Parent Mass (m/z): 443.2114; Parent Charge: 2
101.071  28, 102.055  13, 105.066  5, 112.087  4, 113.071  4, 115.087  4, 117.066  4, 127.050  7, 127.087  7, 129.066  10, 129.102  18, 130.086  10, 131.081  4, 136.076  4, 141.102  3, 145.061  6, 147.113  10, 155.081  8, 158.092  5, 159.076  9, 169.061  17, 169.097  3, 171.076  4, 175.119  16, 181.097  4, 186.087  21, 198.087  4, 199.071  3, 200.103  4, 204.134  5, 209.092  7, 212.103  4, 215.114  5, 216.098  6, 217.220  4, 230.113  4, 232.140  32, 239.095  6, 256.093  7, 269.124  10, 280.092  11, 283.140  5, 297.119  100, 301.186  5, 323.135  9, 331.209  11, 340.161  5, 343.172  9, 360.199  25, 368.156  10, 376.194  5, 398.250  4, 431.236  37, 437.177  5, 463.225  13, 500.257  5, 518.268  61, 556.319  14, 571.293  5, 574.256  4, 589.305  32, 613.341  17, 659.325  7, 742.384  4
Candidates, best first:
* [-17.0265]-QGQASAQGR [0.99]
Mods: cyclisation to pyroglutamate on the N-terminus | Mass error: -2.0 ppm | Intensity explained: 64% | Bonds covered: 7 of 8 | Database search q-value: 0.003
What each peak is: Imm-Q (101.071), Imm-R-NH3 (112.087), int AS-CO (131.081), y1-NH3 (158.092), int AS (159.076), b2 (169.061), y1 (175.119), int GQ (186.087), int QA (200.103), int ASA-H2O (212.103), y2-NH3 (215.114), int ASA (230.113), y2 (232.140), a3 (269.124), b3-NH3 (280.092), b3 (297.119), a4 (340.161), y3-NH3 (343.172), y3 (360.199), b4 (368.156), y4 (431.236), b5-H2O (437.177), y5-H2O (500.257), y5 (518.268), y6-H2O (571.293), y6 (589.305)

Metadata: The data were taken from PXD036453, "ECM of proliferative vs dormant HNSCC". The study's record names Homo sapiens and Mus musculus. Proteolytic enzyme: trypsin. These spectra were measured on LTQ Orbitrap Velos.